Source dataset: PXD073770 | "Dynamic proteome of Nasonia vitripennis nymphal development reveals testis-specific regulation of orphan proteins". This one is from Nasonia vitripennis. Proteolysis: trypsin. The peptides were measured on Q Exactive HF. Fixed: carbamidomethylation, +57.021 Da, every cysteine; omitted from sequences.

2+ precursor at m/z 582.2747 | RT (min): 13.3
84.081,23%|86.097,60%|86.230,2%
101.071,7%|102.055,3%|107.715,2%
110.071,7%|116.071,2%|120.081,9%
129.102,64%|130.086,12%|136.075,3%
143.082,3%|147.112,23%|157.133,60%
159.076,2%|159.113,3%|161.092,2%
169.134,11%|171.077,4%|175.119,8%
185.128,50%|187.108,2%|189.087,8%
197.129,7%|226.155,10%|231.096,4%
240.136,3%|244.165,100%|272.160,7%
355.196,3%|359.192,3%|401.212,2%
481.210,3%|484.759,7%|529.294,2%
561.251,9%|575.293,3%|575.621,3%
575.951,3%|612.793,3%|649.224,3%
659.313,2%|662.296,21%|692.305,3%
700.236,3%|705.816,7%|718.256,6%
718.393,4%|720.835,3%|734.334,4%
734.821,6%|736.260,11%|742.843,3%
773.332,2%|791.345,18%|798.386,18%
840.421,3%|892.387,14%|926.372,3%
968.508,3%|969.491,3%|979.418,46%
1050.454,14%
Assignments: immonium K-NH3 84.081, immonium L/I 86.097, immonium E 102.055, y1-H2O 129.102, y1-NH3 130.086, y1 147.112, a2 157.133, internal-AS 159.076, internal-ST-CO 161.092, internal-ST-H2O 171.077, b2 185.128, internal-ST 189.087, y2-H2O 226.155, internal-TE 231.096, y2 244.165, b3 272.160, b4-H2O 355.196, y3 359.192, y9-H2O(2+) 481.210, y5 561.251, y6 662.296, y7-H2O 773.332, y7 791.345, y8 892.387, y9 979.418, y10 1050.454
Top hit: LASTETSDDPK
Assignment confidence: 99%
PTMs: none
Precursor error: -0.4 ppm
Intensity explained: 76%
Bonds covered: 9 of 10
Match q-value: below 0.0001
Protein match: Dipeptidyl peptidase 3 (100117644, A0A7M7H393)
Position in protein: 274-284
Organism: Nasonia vitripennis
Observed mass: 1162.535 Da
Residues whose order the peaks leave open: S7-D8